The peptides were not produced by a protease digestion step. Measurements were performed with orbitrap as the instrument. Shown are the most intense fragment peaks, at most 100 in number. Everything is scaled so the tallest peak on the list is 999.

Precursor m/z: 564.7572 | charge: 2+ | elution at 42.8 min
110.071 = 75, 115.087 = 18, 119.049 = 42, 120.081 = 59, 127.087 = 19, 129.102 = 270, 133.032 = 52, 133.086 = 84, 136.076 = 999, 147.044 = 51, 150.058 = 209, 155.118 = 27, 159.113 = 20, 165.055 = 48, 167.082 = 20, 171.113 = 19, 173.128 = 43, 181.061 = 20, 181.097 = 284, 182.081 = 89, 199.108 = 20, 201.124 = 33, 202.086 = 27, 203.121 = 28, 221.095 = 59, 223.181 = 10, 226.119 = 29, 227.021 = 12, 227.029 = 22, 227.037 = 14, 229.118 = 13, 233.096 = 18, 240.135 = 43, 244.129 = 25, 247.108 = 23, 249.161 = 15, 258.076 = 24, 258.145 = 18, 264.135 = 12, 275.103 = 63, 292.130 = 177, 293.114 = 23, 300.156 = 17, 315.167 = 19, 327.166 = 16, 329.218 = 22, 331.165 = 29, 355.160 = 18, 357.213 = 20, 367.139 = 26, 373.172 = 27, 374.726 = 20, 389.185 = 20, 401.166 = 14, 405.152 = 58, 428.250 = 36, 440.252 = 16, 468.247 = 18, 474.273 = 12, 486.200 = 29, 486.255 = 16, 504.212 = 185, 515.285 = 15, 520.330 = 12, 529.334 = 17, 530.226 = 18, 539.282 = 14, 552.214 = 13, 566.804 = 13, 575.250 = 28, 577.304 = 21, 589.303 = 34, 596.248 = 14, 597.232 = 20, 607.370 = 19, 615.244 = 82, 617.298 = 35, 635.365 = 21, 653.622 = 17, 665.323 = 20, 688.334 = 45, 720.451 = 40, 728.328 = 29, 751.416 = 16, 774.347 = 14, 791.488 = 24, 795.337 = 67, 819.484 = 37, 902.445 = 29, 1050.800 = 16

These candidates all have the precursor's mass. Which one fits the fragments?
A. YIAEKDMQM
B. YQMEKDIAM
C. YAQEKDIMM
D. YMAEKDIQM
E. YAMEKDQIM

It is B, YQMEKDIAM. How many b and y ions does each candidate match? 1 for A, 6 for B, 1 for C, 1 for D and 1 for E.

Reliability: 98%
What each peak is: 136.076 imm. Y, 150.058 y_1, 221.095 y_2, 264.135 a_2, 275.103 b_2-NH3, 292.130 b_2, 300.156 int. DIA, 355.160 int. EKD-H2O, 357.213 int. KDI, 373.172 int. EKD, 389.185 int. MEK, 428.250 int. KDIA, 486.255 int. EKDI, 504.212 int. MEKD, 552.214 b_4, 577.304 y_5, 688.334 y_6-H2O, 795.337 b_6